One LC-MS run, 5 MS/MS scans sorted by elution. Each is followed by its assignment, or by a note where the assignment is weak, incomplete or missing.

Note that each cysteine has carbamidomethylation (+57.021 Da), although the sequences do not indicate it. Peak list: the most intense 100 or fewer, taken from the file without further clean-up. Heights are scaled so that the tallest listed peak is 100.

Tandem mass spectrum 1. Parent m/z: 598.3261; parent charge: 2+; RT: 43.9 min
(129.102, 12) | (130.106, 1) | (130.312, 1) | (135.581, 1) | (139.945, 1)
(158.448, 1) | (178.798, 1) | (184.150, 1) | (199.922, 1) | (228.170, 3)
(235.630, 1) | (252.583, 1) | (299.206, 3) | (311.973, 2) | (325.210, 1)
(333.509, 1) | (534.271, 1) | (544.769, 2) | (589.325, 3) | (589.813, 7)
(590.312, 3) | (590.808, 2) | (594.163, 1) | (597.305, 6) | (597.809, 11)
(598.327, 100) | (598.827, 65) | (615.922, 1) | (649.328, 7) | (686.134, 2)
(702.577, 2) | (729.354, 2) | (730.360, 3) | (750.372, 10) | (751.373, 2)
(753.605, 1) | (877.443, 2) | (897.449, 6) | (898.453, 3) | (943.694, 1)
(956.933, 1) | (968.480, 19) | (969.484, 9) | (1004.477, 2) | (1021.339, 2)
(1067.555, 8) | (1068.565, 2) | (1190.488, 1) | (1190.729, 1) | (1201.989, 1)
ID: KVAFTGSTATGR
Match confidence: fairly confident, 90%
Mods: none
Mass error: +1.6 ppm
Peak identities: b2 228.170; b3 299.206; y11(2+) 534.271; precursor-H2O(2+) 589.325; precursor-NH3(2+) 589.813; precursor-NH3(2+) M+1 590.312; precursor(2+) 598.327; precursor(2+) M+1 598.827; y7 649.328; y8 750.372; y8 M+1 751.373; y9 897.449; y9 M+1 898.453; y10 968.480; y10 M+1 969.484; y11 1067.555; y11 M+1 1068.565

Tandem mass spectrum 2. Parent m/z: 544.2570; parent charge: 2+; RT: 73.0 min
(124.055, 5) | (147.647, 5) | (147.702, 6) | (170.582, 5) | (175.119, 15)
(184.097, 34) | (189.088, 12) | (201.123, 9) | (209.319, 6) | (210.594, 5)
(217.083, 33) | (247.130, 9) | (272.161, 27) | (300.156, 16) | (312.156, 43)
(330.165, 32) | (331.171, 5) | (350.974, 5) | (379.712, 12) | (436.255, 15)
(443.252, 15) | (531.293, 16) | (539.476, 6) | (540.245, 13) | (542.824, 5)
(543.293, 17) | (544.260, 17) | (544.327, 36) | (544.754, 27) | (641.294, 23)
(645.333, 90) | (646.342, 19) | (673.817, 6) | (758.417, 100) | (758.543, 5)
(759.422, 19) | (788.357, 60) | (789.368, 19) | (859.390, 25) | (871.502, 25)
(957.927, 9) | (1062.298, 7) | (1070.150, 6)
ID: K[Succinyl]AFTSYDR
Match confidence: fairly confident, 95%
Mods: succinylation on K1
Mass error: +1.2 ppm
Peak identities: y1 175.119; a1 201.123; a2 272.161; b2 300.156; y4 540.245; precursor(2+) 544.260; y5 641.294; y6 788.357; y7 859.390
Another precursor seems to contribute: SEILQDVQR, charge 2, m/z 544.29; its peaks: b2 217.083; b3 330.165; b4 443.252; y5 645.333; y6 758.417; y7 871.502

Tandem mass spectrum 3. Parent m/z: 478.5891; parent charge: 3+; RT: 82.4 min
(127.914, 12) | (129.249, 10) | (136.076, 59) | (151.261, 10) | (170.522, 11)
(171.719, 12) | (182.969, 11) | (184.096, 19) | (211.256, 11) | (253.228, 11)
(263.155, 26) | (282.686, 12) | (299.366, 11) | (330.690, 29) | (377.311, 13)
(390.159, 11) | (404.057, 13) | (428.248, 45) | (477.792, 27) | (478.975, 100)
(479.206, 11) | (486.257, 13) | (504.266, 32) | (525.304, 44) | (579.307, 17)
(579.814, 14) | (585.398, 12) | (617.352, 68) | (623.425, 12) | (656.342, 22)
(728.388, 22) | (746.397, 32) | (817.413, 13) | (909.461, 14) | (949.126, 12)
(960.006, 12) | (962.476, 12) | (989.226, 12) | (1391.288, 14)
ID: GKEIPYELEKK[Succinyl]
Match confidence: fairly confident, 85%
Lower-ranked matches: GKEIPYELEK[Succinyl]K [doubtful, 10%]
These differ only in where the modification sits.
Mods: succinylation on K11
Mass error: +0.4 ppm
Peak identities, taking the likeliest candidate: immonium Y 136.076; b5(2+) 263.155; b4 428.248; y3-H2O 486.257; y3 504.266; b5 525.304; y4 617.352; y5-H2O 728.388; y5 746.397; b7 817.413; y6 909.461

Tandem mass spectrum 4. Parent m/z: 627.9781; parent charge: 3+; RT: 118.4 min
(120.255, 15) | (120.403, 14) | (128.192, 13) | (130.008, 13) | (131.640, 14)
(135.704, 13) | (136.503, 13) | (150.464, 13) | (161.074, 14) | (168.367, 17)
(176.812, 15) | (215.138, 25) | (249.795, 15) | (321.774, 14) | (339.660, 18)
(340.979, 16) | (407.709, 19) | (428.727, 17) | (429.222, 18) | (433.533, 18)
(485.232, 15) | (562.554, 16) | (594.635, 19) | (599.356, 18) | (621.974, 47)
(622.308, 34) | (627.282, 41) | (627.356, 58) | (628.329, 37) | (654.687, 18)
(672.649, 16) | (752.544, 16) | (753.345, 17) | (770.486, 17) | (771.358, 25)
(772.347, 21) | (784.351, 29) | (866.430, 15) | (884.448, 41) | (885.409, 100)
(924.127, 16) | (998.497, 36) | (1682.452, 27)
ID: DDKPK[Succinyl]SILTDDM[Oxidation]LFK
Match confidence: leaning, 65%
Lower-ranked matches: DDK[Succinyl]PKSILTDDM[Oxidation]LFK [doubtful, 15%]
These differ only in where the modification sits.
Peak identities, taking the likeliest candidate: precursor-H2O(3+) 621.974; precursor-H2O(3+) M+1 622.308; b6-H2O 753.345; b6 771.358; y6 784.351; b7-H2O 866.430; b7 884.448; y7 885.409; y8 998.497

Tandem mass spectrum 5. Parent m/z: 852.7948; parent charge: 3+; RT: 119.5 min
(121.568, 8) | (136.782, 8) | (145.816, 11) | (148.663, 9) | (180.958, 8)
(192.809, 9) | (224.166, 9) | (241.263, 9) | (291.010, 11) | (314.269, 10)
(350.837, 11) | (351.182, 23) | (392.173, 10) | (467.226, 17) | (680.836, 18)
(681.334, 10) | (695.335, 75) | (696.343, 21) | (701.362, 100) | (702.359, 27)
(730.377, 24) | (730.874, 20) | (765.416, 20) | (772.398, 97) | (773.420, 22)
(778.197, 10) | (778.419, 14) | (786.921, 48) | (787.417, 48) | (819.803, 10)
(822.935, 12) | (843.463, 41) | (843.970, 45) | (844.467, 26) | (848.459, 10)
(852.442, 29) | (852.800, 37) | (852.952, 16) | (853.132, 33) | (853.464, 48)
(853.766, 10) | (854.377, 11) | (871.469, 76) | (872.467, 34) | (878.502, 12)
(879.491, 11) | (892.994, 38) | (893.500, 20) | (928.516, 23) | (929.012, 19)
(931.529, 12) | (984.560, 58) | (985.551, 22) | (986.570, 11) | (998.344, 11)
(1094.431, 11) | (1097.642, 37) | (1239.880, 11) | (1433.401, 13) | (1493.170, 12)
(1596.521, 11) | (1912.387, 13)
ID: DLTHVEPPKDLDVILVAPK[Succinyl]GSGR
Match confidence: fairly confident, 90%
Mods: succinylation on K19
Mass error: +1.2 ppm
Peak identities: y6(2+) 351.182; b4 467.226; b12(2+) 680.836; b12(2+) M+1 681.334; b6 695.335; b6 M+1 696.343; y6 701.362; b13(2+) 730.377; b13(2+) M+1 730.874; y7 772.398; b14-NH3(2+) 778.419; b14(2+) 786.921; b14(2+) M+1 787.417; b15(2+) 843.463; b15(2+) M+1 843.970; b15(2+) M+2 844.467; precursor(3+) 852.800; precursor(3+) M+1 853.132; precursor(3+) M+2 853.464; y8 871.469; y8 M+1 872.467; b16(2+) 892.994; b16(2+) M+1 893.500; b17(2+) 928.516; b17(2+) M+1 929.012; y17(2+) 931.529; y9 984.560; y10 1097.642

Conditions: The biological material was derived from Saccharomyces cerevisiae. The study maps lysine succinylation of proteins in purified mitochondria of Saccharomyces cerevisiae. Mitoplasts from wild type and an LSC1 deletion strain (succinyl-CoA ligase subunit) were analysed in biological triplicates, with anti-succinyllysine enrichment and a protein background aliquot. Mitoplast proteins acetone-precipitated, reduced, alkylated, trypsin-digested, oxidised with H2O2, C18 SPE; 5% kept for protein background, 95% enriched with anti-succinyllysine antibody resin; LC-MS/MS on LTQ Orbitrap Elite. Proteins were digested with trypsin. Fragmentation: HCD; instrument: LTQ Orbitrap Elite.